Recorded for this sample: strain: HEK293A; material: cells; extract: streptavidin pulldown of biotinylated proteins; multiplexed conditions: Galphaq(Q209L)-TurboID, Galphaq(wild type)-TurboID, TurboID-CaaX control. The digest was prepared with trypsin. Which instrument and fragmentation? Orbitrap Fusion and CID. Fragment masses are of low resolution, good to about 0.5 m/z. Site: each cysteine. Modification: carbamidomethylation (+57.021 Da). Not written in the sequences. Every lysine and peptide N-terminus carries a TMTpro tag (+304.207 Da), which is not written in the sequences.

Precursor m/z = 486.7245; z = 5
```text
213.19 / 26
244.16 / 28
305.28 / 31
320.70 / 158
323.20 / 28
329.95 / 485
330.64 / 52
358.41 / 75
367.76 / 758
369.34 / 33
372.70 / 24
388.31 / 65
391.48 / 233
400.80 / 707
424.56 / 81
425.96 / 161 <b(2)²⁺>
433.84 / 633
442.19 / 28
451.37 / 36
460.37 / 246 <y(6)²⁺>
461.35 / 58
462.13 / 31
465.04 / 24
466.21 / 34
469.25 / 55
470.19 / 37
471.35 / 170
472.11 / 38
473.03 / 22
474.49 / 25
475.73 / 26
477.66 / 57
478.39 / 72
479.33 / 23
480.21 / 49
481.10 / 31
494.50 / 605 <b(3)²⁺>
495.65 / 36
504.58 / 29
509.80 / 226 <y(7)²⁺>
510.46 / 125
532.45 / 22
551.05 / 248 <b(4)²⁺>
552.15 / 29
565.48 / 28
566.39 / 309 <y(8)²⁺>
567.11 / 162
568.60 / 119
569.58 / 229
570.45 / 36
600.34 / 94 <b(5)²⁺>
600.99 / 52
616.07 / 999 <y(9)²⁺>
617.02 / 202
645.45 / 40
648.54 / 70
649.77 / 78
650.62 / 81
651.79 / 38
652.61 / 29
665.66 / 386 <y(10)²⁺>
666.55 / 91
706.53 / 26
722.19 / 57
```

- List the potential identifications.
  KIHLVVLVKPSGAR, 99%

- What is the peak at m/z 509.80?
  m/z 509.80 represents y(7)²⁺, namely the last 7 residues (VKPSGAR), charge 2+.

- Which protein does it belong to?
  Coxsackievirus and adenovirus receptor (CXADR, P78310), residues 132 to 145.

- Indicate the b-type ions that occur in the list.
  b2, b3, b4 and b5.